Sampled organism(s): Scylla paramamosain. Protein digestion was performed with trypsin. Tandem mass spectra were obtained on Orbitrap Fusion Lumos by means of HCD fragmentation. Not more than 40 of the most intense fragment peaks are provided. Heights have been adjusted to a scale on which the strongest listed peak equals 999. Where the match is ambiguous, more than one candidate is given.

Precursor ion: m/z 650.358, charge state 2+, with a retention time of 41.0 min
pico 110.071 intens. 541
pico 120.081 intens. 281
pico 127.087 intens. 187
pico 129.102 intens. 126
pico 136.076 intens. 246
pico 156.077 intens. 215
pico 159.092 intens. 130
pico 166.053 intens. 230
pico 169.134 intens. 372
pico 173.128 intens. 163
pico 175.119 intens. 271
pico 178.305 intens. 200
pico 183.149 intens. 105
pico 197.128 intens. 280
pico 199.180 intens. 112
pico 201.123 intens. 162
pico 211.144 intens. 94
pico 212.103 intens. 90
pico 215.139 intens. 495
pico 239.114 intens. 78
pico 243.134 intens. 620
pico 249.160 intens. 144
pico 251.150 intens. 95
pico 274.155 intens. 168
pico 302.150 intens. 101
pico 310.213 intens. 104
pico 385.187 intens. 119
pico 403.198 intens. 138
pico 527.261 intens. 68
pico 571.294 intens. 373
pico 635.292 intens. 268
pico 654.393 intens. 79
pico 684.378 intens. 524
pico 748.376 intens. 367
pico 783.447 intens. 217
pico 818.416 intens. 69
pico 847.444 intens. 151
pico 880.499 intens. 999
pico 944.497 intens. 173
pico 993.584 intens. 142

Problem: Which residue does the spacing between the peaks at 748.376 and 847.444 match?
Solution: For a gap of 99.068, the match is valine (V), with residue mass 99.068.

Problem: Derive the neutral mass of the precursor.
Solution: Subtract 1.00728 from the m/z and multiply the result by 2: 1298.701 Da.

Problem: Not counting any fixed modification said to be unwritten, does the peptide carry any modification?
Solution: Yes. Modification(s): oxidation on M9.

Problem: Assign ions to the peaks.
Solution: y1 (175.119), y5 (635.292), y6 (748.376), y7 (847.444), y8 (944.497), b2 (243.134), y5-CH4SO (571.294), y6-CH4SO (684.378), y7-CH4SO (783.447), y8-CH4SO (880.499), y9-CH4SO (993.584), a2 (215.139), internal LPV (310.213)

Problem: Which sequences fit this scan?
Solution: LELPVLGQM(ox)QR (confidence 99%)